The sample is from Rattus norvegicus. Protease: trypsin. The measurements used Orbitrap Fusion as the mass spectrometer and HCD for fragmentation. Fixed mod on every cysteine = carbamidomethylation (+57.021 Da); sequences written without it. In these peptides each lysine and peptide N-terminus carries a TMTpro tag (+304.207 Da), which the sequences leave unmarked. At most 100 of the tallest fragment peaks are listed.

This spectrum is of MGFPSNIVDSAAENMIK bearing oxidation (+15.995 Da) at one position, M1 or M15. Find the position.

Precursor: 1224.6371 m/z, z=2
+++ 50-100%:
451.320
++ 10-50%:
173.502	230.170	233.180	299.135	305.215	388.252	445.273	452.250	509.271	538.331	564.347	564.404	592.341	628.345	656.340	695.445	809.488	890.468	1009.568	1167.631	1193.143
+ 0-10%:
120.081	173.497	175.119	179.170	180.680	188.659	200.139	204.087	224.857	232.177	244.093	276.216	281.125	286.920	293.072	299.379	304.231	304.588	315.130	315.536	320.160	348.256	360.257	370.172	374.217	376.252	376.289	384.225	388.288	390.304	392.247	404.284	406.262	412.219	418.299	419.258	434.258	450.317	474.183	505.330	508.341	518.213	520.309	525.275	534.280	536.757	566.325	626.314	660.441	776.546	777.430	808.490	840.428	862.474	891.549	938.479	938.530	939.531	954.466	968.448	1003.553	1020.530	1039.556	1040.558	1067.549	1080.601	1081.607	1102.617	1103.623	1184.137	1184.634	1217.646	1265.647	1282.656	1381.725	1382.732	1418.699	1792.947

The residue carrying it is M1: M[+15.9949]GFPSNIVDSAAENMIK. The ion evidence from b1 at 452.250, b3 at 656.340 and y4 at 809.488 matches a modified M1 and not a modification on M15.

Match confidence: 0.99
Fragment matches:
- 120.08: F immonium
- 281.13: PSN-H2O internal
- 299.14: PSN internal
- 305.22: tag ion
- 315.13: AEN internal
- 412.22: PSNI internal
- 445.27: b2-CH4SO
- 451.32: y1
- 452.25: b1
- 509.27: b2
- 564.40: y2
- 592.34: b3-CH4SO
- 626.31: PSNIVD internal
- 628.35: a3
- 656.34: b3
- 695.45: y3
- 809.49: y4
- 840.43: b5
- 890.47: b6-CH4SO
- 938.53: y5
- 954.47: b6
- 1003.55: b7-CH4SO
- 1009.57: y6
- 1039.56: a7
- 1040.56: a7 iso1
- 1067.55: b7
- 1080.60: y7
- 1102.62: b8-CH4SO
- 1103.62: b8-CH4SO iso1
- 1167.63: y8
- 1217.65: b9-CH4SO
- 1265.65: y9-NH3
- 1282.66: y9
- 1381.73: y10
- 1382.73: y10 iso1
- 1792.95: y14